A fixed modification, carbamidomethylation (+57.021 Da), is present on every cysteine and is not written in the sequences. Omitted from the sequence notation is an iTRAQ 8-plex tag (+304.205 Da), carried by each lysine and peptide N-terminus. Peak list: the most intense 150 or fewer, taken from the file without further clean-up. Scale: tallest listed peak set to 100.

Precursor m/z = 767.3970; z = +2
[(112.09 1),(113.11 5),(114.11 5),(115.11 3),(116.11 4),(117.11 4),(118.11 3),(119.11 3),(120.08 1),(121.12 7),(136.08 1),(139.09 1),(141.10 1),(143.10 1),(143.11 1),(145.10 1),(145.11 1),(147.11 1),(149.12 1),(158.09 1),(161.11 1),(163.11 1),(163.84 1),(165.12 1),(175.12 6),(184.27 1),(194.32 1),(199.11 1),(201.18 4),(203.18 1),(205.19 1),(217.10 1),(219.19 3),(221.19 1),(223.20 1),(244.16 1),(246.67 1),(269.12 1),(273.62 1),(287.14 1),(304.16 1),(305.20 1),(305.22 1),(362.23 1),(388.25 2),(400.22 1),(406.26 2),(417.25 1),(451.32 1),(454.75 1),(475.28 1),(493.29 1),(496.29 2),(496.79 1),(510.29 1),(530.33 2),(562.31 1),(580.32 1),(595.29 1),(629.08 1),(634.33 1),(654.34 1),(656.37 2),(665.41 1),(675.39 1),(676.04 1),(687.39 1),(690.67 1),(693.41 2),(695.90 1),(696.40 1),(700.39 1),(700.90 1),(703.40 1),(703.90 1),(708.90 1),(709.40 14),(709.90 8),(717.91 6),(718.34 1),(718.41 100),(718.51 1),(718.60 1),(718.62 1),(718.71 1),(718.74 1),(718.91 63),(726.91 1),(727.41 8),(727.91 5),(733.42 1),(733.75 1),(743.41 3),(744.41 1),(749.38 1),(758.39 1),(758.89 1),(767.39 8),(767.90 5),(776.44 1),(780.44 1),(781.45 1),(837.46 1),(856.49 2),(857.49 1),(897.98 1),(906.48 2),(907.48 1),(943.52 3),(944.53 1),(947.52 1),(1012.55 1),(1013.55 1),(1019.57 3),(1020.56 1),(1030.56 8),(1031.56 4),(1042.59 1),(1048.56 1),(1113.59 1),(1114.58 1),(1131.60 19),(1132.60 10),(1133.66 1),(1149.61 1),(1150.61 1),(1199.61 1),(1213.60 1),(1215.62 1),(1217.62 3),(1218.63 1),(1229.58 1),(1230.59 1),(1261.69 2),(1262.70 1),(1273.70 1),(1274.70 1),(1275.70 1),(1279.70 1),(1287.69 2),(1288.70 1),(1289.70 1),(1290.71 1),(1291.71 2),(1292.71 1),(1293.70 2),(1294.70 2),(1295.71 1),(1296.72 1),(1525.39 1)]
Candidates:
1. TSSLSGS[+79.9663]LLER (confidence 75%)
2. TSSLS[+79.9663]GSLLER (confidence 20%)
Measured neutral mass: 1532.779 Da
Peak identities under the best match: imm(R-NH3) at 112.09 | reporter at 113.11 | reporter at 114.11 | reporter at 115.11 | reporter at 116.11 | reporter at 117.11 | reporter at 118.11 | reporter at 119.11 | reporter at 121.12 | y1-NH3 at 158.09 | y1 at 175.12 | y2-NH3 at 287.14 | y2 at 304.16 | tag ion at 305.22 | y3-NH3 at 400.22 | b1 at 406.26 | y3 at 417.25 | b2 at 493.29 | y4 at 530.33 | b3-H2O at 562.31 | b3 at 580.32 | y6-H3PO4 at 656.37 | a4 at 665.41 | b4-H2O at 675.39 | b4 at 693.41 | precursor-H3PO4++ at 718.41 | y7-H3PO4 at 743.41 | y7-H3PO4 iso1 at 744.41 | precursor-H2O++ at 758.39 | precursor-H2O++ iso1 at 758.89 | precursor++ at 767.39 | precursor++ iso1 at 767.90 | b5 at 780.44 | b6 at 837.46 | y8-H3PO4 at 856.49 | y8-H3PO4 iso1 at 857.49 | b7-H3PO4 at 906.48 | b7-H3PO4 iso1 at 907.48 | y9-H3PO4 at 943.52 | y9-H3PO4 iso1 at 944.53 | b8-H3PO4 at 1019.57 | b8-H3PO4 iso1 at 1020.56 | y10-H3PO4 at 1030.56 | y10-H3PO4 iso1 at 1031.56 | b10-H3PO4 at 1261.69 | b10-H3PO4 iso1 at 1262.70

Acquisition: The sample derives from Phaeodactylum tricornutum. Sample conditions: material: cells; fraction: fraction 2. The experiment used LTQ Orbitrap Velos as its mass spectrometer.